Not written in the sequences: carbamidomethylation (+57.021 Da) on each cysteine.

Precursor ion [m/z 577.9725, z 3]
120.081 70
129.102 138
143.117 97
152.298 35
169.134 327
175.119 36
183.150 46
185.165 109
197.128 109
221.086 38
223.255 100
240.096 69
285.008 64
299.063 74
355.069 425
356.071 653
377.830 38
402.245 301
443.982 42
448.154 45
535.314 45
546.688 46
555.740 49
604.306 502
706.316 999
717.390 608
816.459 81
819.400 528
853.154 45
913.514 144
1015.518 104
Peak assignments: [(175.119, "y1 +R"), (402.245, "y4 +GGI"), (604.306, "y6 +SD"), (717.390, "y7 +I"), (816.459, "y8 +V"), (913.514, "y9 +P"), (706.316, "b6"), (819.400, "b7 +I"), (1015.518, "b9 +PV"), (169.134, "internal-PV-CO"), (197.128, "internal-PV")]
What it could be:
1. AAREYDIPVISDGGIR | fairly confident, 90%
Formula: C75H122N22O25
Precursor mass error: +0.3 ppm
Intensity explained: 63%
Backbone bonds with an ion: 7 of 15
From protein: Inosine-5'-monophosphate dehydrogenase (guaB, A0A060HU17)
Neutral mass: 1730.896 Da
Residues the ladder does not order: A1-D6, S11-D12, G13-I15

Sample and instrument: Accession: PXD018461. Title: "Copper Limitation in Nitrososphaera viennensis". Origin (species): Nitrososphaera viennensis EN76. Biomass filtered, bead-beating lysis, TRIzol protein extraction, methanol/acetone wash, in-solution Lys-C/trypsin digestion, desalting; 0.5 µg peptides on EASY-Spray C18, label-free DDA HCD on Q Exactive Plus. Sample details: strain: EN76; material: cells; treatment: copper limitation (TETA chelator); time: 13 days; extract: TRIzol protein extract. Proteins were digested with trypsin. The instrument used was Q Exactive Plus. Charge deconvolution was applied to those fragments whose charge was readable.